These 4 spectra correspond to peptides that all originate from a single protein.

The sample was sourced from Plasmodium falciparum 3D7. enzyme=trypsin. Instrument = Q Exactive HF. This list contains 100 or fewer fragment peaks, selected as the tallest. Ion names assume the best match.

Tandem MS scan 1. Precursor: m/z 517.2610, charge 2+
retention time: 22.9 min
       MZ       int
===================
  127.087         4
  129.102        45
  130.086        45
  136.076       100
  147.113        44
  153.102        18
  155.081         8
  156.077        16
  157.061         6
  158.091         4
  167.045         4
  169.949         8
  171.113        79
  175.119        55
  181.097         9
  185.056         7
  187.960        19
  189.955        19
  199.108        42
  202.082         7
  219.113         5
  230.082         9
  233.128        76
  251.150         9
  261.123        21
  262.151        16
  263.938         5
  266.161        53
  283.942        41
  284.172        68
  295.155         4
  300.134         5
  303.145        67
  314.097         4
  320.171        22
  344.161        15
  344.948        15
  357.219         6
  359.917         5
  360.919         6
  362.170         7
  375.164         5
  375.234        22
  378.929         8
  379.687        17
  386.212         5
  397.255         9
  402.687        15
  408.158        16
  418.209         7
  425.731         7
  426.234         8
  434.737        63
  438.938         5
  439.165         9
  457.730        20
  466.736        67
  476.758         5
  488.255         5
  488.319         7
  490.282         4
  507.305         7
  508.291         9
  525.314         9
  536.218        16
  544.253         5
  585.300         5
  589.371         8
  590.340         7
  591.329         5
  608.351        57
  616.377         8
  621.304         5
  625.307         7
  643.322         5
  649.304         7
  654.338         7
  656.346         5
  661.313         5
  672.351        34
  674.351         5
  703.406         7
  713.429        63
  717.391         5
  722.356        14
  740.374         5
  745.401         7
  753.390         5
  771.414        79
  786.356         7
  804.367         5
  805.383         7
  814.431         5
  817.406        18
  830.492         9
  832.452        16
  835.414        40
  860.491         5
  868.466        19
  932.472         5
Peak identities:
ion	m/z
y1	147.113
y2	284.172
y3	397.255
y4	525.314
y5	672.351
y6	835.414
y6++	418.209
y7	932.472
y7++	466.736
b2	199.108
b3	362.170
y1-H2O	129.102
y1-NH3	130.086
y2-H2O	266.161
y4-H2O	507.305
y4-NH3	508.291
y5-CH4SO	608.351
y6-CH4SO	771.414
y6-CH4SO++	386.212
y7-CH4SO	868.466
y7-CH4SO++	434.737
b2-H2O	181.097
b3-H2O	344.161
a2	171.113
int PYM(ox)	408.158
int YM(ox)Q	439.165
int PYM(ox)Q	536.218
int PYM(ox)QL	649.304
int PYM(ox)QLH	786.356
Imm-Y	136.076
Putative IDs:
1. TPYM(ox)QLHK (99%)

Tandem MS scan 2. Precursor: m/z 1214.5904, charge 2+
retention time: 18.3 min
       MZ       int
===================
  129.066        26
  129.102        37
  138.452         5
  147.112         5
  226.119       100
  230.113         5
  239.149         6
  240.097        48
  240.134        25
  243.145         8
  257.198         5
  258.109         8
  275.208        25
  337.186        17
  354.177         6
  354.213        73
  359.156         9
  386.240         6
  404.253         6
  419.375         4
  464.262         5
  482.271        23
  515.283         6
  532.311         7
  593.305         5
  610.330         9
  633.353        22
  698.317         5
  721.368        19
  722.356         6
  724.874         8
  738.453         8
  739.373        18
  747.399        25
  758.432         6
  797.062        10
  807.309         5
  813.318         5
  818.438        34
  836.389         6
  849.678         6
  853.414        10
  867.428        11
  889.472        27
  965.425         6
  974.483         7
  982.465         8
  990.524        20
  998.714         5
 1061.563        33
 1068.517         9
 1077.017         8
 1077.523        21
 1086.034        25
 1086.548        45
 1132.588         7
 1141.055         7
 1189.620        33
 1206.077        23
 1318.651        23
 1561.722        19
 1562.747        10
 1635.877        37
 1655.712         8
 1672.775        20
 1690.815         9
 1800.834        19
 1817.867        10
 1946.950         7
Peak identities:
ion	m/z
y1	147.112
y2	275.208
y3	404.253
y4	532.311
y5	633.353
y6	747.399
y7	818.438
y8	889.472
y9	990.524
y10	1061.563
y11	1132.588
y12	1189.620
y13	1318.651
y15	1561.722
y17	1817.867
y20++	1086.034
b2	258.109
b6	739.373
b7	867.428
y1-H2O	129.102
y2-H2O	257.198
y3-H2O	386.240
y4-NH3	515.283
y16-NH3	1672.775
y16-H2O++	836.389
y17-NH3	1800.834
y20-H2O++	1077.017
y20-NH3++	1077.523
y21-H2O++	1141.055
b2-H2O	240.097
b5-H2O	593.305
b6-H2O	721.368
b6-NH3	722.356
a2	230.113
prec-NH3++	1206.077
int GA	129.066
int QP	226.119
int QPQ	354.177
int PQK	354.213
int TQE	359.156
int QPQK	482.271
int PQKQQ	610.330
Putative IDs:
1. (ac)-SQPQKQQNEEGAATAANTQEKK (99%)

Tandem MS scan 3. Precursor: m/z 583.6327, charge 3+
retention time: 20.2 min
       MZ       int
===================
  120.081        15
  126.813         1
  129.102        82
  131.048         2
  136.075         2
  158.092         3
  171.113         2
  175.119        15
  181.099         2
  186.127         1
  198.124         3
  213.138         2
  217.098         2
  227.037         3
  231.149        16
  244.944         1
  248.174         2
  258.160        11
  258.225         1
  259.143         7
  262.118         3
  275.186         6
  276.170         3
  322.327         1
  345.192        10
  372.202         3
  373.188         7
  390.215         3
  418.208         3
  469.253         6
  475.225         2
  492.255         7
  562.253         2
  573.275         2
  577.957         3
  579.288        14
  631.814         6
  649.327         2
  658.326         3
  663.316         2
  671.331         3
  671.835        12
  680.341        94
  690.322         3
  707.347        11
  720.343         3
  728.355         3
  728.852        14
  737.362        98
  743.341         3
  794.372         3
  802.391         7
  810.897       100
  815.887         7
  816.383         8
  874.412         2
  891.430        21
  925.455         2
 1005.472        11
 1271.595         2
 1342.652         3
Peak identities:
ion	m/z
y1	175.119
y4	492.255
y5	579.288
y6	707.347
y7	794.372
y8	891.430
y9	1005.472
y11++	631.814
y12++	680.341
y13++	737.362
y14++	810.897
b2	276.170
b3	390.215
y1-NH3	158.092
y3-NH3	418.208
y4-NH3	475.225
y6-NH3	690.322
y8-NH3	874.412
y12-NH3	1342.652
y12-H2O++	671.331
y13-H2O++	728.355
y13-NH3++	728.852
b2-H2O	258.160
b2-NH3	259.143
b3-H2O	372.202
b3-NH3	373.188
b4-H2O	469.253
a2	248.174
prec-NH3+++	577.957
int FN	262.118
Imm-F	120.081
Imm-Y	136.075
Putative IDs:
1. KFNPTRNPSQSGPYR (99%)

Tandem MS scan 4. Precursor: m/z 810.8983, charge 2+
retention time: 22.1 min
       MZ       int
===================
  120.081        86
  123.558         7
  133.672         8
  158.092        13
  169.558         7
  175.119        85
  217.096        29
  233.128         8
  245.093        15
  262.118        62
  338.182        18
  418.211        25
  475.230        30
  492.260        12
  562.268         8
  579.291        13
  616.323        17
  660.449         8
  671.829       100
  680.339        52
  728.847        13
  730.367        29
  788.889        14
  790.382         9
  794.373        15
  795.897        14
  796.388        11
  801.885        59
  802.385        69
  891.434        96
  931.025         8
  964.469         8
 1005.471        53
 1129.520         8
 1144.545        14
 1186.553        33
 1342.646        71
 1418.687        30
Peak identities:
ion	m/z
y1	175.119
y2	338.182
y4	492.260
y5	579.291
y7	794.373
y8	891.434
y9	1005.471
y12++	680.339
b2	262.118
b5	616.323
b6	730.367
b10	1129.520
b11	1186.553
y1-NH3	158.092
y3-NH3	418.211
y4-NH3	475.230
y5-NH3	562.268
y10-NH3	1144.545
y12-NH3	1342.646
y12-NH3++	671.829
y13-NH3++	728.847
b2-NH3	245.093
prec-H2O++	801.885
prec-NH3++	802.385
Imm-F	120.081
Putative IDs:
1. FNPTRNPSQSGPYR (99%)

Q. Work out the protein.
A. Small exported membrane protein 1 (PF3D7_0702400, Q8IC43).

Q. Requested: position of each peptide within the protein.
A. SQPQKQQNEEGAATAANTQEKK (2-23), KFNPTRNPSQSGPYR (23-37), FNPTRNPSQSGPYR (24-37), TPYMQLHK (45-52).

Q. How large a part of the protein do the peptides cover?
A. 44 of 123 residues (36%).